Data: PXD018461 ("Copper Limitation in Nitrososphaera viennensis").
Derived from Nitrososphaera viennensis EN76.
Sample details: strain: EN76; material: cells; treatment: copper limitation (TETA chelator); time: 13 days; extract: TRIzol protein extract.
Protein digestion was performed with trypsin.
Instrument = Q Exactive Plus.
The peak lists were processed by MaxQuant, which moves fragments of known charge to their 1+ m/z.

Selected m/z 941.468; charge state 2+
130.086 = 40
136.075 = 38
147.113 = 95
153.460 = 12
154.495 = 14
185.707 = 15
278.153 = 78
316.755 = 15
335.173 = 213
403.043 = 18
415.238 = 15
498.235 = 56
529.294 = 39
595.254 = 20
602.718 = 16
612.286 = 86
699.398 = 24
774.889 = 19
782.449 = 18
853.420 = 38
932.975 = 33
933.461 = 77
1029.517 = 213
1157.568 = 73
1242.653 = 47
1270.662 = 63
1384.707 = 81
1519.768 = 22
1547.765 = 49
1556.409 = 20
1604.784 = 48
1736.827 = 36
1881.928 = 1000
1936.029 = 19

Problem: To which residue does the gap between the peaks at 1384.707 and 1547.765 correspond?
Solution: Peak-to-peak difference 163.058; matches tyrosine (Y), residue mass 163.063.

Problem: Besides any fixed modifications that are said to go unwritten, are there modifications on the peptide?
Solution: No, none to report.

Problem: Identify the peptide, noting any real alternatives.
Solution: RMLQGLTNDQINYGMK (prob. 99%)

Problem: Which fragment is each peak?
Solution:
| m/z | ion |
|---|---|
| 130.086 | y1-NH3 |
| 136.075 | imm. Y |
| 147.113 | y1 |
| 278.153 | y2 |
| 335.173 | y3 |
| 498.235 | y4 |
| 529.294 | b4 |
| 595.254 | y5-NH3 |
| 612.286 | y5 |
| 699.398 | b6 |
| 782.449 | b7-H2O |
| 853.420 | y7 |
| 1029.517 | b9 |
| 1157.568 | b10 |
| 1270.662 | b11 |
| 1384.707 | b12 |
| 1519.768 | a13 |
| 1547.765 | b13 |
| 1604.784 | b14 |
| 1881.928 | precursor |